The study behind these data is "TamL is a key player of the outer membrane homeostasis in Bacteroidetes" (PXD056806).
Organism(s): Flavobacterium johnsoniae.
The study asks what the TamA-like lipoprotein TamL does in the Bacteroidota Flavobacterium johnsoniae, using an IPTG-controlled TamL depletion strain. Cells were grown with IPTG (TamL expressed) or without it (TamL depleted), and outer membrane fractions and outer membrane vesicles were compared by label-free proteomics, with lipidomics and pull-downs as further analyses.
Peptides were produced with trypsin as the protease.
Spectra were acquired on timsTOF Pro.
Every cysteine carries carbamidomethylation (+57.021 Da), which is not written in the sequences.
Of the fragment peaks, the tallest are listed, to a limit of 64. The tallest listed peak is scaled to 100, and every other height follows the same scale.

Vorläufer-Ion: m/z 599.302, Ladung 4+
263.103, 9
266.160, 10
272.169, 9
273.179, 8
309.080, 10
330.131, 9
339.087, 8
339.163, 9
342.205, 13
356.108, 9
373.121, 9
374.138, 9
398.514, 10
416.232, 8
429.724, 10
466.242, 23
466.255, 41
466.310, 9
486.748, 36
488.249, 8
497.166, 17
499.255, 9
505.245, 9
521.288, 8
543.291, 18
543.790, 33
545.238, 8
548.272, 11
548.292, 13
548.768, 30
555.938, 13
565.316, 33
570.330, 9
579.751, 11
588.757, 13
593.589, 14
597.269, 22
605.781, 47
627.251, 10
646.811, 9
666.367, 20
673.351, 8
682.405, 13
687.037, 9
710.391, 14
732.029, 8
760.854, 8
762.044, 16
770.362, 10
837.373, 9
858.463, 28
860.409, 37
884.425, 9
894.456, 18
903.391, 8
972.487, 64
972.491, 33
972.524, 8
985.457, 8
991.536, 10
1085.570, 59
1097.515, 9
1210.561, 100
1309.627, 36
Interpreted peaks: y12 1210.561, b10 1085.570, y12²⁺ 605.781, y4 466.255, y13 1309.627, b9²⁺ 486.748, b9 972.491, y5 565.316, y12-NH3²⁺ 597.269, y6 666.367, y9 894.456, b10²⁺ 543.291, b7 710.391, y5-NH3 548.292, y11²⁺ 548.272, FD internal 263.103, y2 272.169, y13-NH3²⁺ 646.811, y15-NH3²⁺ 760.854
Putative peptide: LANRPSAFDLVDSNGGNTVGHPR
Certainty: highly likely, 90%
PTMs: none
Chemical formula: C101H160N34O34
Matched intensity: 47%
Bonds covered: 10 of 22
Protein: TonB-linked outer membrane protein, SusC/RagA family (SAMN05444388_11091, A0A1M5SQC9)
Protein's organism: Flavobacterium johnsoniae